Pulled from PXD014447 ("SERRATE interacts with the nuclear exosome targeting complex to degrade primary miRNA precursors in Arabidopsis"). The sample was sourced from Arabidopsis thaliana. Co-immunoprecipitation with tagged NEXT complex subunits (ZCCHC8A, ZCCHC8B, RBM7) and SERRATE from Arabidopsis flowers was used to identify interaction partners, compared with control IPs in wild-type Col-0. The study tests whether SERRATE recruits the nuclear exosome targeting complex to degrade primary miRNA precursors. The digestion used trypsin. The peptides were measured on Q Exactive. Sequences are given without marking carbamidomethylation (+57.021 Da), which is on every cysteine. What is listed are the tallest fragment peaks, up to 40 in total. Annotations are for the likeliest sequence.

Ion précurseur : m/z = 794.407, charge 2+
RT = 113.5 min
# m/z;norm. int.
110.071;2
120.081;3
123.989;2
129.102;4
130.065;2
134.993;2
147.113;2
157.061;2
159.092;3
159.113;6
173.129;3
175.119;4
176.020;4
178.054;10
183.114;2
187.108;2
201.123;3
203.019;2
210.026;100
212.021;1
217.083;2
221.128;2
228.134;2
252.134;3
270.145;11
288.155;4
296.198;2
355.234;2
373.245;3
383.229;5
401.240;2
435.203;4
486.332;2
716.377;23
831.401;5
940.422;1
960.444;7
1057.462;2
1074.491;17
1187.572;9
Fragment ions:
175.119: y1
435.203: y3
716.377: y6
831.401: y7
960.444: y8
1074.491: y9
1187.572: y10
201.123: b2
288.155: b3
401.240: b4
1057.462: y9-NH3
183.114: b2-H2O
270.145: b3-H2O
383.229: b4-H2O
173.129: a2
373.245: a4
ID: LSSLLNEDPAIMER, 99%
Chemical formula: C67H114N18O24S | Theoretical neutral mass: 1586.7974 Da | Explained intensity: 39% | Bond coverage: 9 of 13 | Observed mass: 1586.799 Da | Residues the ladder does not order: L1-S2, P9-I11, M12-E13